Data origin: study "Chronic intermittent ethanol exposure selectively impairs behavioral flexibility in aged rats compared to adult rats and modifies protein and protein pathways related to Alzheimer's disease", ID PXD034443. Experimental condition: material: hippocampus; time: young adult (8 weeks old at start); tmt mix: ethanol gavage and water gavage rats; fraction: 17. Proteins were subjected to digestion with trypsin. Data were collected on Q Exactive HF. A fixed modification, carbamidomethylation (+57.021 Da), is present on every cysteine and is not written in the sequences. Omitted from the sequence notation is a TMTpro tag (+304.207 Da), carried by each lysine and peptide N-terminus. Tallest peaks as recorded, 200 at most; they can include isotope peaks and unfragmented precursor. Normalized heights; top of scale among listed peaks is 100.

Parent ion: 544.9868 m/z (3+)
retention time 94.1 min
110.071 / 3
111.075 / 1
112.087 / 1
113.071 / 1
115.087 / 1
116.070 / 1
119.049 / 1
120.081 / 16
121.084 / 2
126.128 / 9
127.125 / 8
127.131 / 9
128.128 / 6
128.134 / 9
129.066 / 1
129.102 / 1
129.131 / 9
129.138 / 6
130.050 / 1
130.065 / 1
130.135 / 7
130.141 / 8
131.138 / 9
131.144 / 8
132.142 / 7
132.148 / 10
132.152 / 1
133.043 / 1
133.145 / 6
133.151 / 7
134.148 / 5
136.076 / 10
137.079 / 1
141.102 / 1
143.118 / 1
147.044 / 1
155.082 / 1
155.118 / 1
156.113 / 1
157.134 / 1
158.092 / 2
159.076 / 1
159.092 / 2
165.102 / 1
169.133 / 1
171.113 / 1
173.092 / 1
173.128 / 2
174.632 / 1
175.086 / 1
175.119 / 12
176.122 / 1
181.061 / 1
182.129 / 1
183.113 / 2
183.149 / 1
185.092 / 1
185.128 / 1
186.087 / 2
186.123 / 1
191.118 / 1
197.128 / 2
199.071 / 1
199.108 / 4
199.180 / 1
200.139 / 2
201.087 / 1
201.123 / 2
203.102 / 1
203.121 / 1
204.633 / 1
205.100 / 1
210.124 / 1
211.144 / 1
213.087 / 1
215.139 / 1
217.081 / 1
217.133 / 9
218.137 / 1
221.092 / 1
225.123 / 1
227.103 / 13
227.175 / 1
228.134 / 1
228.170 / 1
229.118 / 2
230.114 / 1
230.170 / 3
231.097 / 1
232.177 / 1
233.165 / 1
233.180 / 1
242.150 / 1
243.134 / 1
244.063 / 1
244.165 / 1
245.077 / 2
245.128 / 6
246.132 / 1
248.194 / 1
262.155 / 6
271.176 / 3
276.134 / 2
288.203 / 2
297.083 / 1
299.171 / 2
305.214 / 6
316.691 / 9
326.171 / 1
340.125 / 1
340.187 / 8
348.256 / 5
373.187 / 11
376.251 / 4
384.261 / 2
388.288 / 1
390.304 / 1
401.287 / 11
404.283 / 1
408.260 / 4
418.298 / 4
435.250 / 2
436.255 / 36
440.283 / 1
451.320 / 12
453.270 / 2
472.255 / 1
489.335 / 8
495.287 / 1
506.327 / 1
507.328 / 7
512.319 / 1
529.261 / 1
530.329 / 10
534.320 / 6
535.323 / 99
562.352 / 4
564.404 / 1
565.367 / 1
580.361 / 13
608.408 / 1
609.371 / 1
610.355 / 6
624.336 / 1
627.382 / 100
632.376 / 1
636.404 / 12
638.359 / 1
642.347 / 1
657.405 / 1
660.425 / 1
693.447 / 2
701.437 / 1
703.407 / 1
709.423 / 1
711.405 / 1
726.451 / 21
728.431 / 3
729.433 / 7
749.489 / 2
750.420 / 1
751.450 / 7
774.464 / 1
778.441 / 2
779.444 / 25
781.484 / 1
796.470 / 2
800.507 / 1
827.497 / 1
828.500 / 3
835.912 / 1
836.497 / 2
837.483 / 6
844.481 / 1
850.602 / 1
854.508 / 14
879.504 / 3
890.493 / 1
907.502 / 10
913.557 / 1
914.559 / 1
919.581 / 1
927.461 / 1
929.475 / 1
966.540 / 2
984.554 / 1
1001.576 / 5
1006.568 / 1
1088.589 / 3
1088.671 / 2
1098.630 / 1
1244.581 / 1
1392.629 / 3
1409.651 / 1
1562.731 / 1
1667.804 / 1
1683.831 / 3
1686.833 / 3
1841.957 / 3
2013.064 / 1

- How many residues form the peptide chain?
  11 residues in total.

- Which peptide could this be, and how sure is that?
  MVPFQVPEILR (0.99)

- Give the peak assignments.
  R-NH3 immonium	112.087
F immonium	120.081
F immonium isotope	121.084
reporter ion	126.128
reporter ion	127.125
reporter ion	127.131
reporter ion	128.128
reporter ion	128.134
reporter ion	129.131
reporter ion	129.138
reporter ion	130.135
reporter ion	130.141
reporter ion	131.138
reporter ion	131.144
reporter ion	132.142
reporter ion	132.148
reporter ion	132.152
reporter ion	133.145
reporter ion	133.151
reporter ion	134.148
y1-NH3	158.092
int VP-CO	169.133
y1	175.119
y1 isotope	176.122
int VP	197.128
int PE-CO	199.108
int IL-CO	199.180
int QV-CO	200.139
int EI-CO	215.139
int PF-CO	217.133
int PF-CO isotope	218.137
int EI-H2O	225.123
int PE	227.103
int IL	227.175
int QV	228.134
int EI	243.134
int PF	245.128
int PF isotope	246.132
y2-NH3	271.176
int FQ	276.134
y2	288.203
intact tag	305.214
int VPE	326.171
int PEI	340.187
int PFQ	373.187
y3-NH3	384.261
y3	401.287
a1	408.260
b1	436.255
int PEIL	453.270
int VPFQ	472.255
a2	507.328
y4-H2O	512.319
y4	530.329
b2	535.323
y5-H2O	609.371
y5-NH3	610.355
y5	627.382
b3	632.376
y6-NH3	709.423
y6	726.451
a4	751.450
b4	779.444
y7-H2O	836.497
y7-NH3	837.483
y7	854.508
a5	879.504
b5	907.502
y8-NH3	984.554
y8	1001.576
b6	1006.568
y9	1098.630

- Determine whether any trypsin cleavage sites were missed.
  The peptide contains none.

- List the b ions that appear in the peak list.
  b1, b2, b3, b4, b5 and b6.

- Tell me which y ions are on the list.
  y1, y2, y3, y4, y5, y6, y7, y8 and y9.